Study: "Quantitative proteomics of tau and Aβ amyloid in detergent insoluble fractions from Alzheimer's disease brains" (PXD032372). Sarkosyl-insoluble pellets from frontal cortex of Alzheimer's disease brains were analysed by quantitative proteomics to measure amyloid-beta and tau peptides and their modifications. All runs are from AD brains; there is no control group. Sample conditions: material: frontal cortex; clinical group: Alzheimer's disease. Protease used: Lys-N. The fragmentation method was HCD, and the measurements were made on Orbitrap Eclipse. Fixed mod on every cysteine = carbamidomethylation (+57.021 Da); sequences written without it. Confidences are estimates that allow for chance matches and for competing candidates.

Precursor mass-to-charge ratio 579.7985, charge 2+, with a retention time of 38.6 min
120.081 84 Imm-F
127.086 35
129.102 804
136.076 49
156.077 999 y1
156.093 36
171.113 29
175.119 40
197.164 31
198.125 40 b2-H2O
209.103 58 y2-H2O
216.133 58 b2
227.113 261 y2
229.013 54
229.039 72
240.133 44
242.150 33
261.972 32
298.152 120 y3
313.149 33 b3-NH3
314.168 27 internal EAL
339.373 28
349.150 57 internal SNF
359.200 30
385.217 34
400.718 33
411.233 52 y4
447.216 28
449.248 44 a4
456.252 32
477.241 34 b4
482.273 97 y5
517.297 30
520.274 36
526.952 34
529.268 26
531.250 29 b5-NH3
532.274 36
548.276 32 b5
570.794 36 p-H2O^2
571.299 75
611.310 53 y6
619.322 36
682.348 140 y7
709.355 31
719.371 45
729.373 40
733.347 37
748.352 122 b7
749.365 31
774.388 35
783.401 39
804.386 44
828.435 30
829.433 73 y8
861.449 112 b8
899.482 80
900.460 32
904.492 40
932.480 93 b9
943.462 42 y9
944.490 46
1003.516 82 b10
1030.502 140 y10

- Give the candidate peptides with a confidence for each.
  KSNFAEALAAH
Match confidence: 99%
Other possibilities: -

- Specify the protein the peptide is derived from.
  Protein disulfide-isomerase (P4HB, P07237), residues 31 to 41.

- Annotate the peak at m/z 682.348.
  m/z 682.348, ion y7, the last 7 residues (AEALAAH), charge 1+.

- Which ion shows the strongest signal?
  What appears at m/z 156.077 is y1, namely the last residue (H), charge 1+.

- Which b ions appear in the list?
  b2, b4, b5, b7, b8, b9 and b10.